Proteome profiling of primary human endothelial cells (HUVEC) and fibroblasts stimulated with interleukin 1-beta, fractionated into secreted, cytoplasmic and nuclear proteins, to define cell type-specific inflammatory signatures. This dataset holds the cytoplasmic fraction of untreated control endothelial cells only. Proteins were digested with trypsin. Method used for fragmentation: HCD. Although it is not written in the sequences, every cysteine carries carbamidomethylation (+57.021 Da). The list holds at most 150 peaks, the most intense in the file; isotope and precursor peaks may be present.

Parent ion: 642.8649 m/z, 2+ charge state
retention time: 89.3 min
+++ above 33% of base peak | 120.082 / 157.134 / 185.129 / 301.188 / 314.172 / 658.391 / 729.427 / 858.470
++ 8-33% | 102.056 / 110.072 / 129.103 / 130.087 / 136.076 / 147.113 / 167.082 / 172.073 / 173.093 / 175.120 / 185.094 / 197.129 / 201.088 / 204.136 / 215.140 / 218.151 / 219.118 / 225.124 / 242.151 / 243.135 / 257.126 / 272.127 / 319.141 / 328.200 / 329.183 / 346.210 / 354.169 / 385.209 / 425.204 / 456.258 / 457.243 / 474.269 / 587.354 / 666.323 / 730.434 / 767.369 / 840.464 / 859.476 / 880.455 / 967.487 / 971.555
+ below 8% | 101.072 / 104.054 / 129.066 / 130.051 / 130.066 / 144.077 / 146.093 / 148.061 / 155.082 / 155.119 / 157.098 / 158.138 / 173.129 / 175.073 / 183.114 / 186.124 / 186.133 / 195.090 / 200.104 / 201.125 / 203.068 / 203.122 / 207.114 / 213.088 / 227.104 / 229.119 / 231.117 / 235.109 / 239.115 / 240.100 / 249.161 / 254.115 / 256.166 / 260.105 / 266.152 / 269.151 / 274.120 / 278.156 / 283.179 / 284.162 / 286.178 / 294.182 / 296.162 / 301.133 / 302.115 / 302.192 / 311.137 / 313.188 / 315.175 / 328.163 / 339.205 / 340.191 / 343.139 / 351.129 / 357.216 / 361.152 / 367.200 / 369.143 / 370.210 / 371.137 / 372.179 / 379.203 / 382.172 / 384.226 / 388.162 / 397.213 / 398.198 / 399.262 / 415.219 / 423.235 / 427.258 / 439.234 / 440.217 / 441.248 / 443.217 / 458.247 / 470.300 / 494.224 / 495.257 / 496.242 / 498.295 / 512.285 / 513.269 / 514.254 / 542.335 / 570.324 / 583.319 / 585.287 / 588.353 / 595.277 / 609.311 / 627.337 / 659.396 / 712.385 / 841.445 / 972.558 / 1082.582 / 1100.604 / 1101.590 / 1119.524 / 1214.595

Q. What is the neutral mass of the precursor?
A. Applying (m/z − 1.00728) × 2 yields 1283.715 Da.

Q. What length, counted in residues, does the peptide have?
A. 12 residues long.

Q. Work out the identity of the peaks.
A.
y1 +K 147.113
y2 +A 218.151
y3 +Q 346.210
y4 +Q 474.269
y5 +L 587.354
y6 +A 658.391
y7 +A 729.427
y8 +E 858.470
y9 +L 971.555
y10 +Q[+0.9840] 1100.604
b2 +LA 185.129
b3 +Q[+0.9840] 314.172
b4 +L 427.258
b6 +EA 627.337
y1-H2O 129.103
y1-NH3 130.087
y2-NH3 201.125
y3-H2O 328.200
y3-NH3 329.183
y4-H2O 456.258
y4-NH3 457.243
y5-NH3 570.324
y8-H2O 840.464
y8-NH3 841.445
y10-H2O 1082.582
b3-H2O 296.162
a2 157.134
a3 286.178
a4 399.262
int(AQ[+0.9840]-CO) 173.093
int(QA) 200.104
int(AQ[+0.9840]) 201.088
int(Q[+0.9840]L-CO) 215.140
int(LQ) 242.151
int(Q[+0.9840]L) 243.135
int(EAA-H2O) 254.115
int(AAL) 256.166
int(QQ) 257.126
int(EAA) 272.127
int(ALQ) 313.188
int(QQA) 328.163
int(Q[+0.9840]LE-H2O) 354.169
int(LQQ) 370.210
int(Q[+0.9840]LE) 372.179
int(AALQ) 384.226
int(LEAA) 385.209
int(ALQQ) 441.248
int(AQ[+0.9840]LE) 443.217
imm. Q 101.072
imm. E 102.056
a2 13C 158.138
b2 13C 186.133
b3 13C 315.175
y4-NH3 13C 458.247
y5 13C 588.353
y6 13C 659.396
y7 13C 730.434
y8 13C 859.476
y9 13C 972.558

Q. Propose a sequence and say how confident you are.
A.
- LAQ[+0.9840]LEAALQQAK (prob. 99%)

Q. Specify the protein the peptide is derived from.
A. Keratin, type II cytoskeletal 80 (KRT80, Q6KB66), residues 345 to 356.

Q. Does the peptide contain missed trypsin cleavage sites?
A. None.

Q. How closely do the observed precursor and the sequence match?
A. Theoretical m/z = 642.8615, thus error = +5.2 ppm.

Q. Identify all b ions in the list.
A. b2, b3, b4 and b6.